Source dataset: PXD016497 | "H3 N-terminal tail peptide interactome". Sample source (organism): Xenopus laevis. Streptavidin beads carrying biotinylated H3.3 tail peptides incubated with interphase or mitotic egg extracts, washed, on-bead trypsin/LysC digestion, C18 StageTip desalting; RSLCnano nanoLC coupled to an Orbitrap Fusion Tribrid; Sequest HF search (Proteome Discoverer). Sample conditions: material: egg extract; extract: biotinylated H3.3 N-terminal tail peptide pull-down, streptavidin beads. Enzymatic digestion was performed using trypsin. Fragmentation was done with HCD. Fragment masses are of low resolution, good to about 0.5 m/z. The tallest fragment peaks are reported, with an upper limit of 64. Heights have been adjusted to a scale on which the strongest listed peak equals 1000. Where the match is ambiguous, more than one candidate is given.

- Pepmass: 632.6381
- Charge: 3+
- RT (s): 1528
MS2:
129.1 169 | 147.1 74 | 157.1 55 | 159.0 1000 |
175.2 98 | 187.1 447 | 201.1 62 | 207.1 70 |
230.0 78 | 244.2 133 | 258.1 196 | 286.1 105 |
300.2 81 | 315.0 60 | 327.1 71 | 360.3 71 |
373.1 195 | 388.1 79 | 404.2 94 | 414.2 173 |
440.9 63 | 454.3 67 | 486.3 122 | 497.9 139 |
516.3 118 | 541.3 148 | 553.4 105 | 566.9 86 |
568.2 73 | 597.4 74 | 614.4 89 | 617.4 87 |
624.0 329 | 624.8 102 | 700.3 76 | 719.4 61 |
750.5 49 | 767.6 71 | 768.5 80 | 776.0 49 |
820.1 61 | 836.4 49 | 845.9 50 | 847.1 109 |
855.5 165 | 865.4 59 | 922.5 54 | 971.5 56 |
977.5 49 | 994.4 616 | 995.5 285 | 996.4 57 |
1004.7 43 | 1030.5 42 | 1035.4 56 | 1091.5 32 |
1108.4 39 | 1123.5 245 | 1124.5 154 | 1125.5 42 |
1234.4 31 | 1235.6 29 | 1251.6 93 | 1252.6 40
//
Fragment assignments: 175.2 -> y1 | 404.2 -> y3 | 541.3 -> y4 | 768.5 -> y6 | 994.4 -> y8 | 497.9 -> y8²⁺ | 1123.5 -> y9 | 1251.6 -> y10 | 719.4 -> y11²⁺ | 820.1 -> y14²⁺ | 855.5 -> y15²⁺ | 187.1 -> b2 | 258.1 -> b3 | 157.1 -> y1-H2O | 286.1 -> y2-NH3 | 977.5 -> y8-NH3 | 553.4 -> y9-H2O²⁺ | 327.1 -> b4-H2O | 617.4 -> y10-H2O²⁺ or a7 | 159.0 -> W immonium | 995.5 -> y8 iso1 | 1124.5 -> y9 iso1 | 1252.6 -> y10 iso1
What it could be: {"SVASGGWQEPENLHTQR": "confident"}
Elemental formula: C80H122N26O28; Calculated monoisotopic mass: 1894.8922 Da; Precursor error: +0.1 ppm; Explained intensity: 57%; Bonds covered: 10 of 16; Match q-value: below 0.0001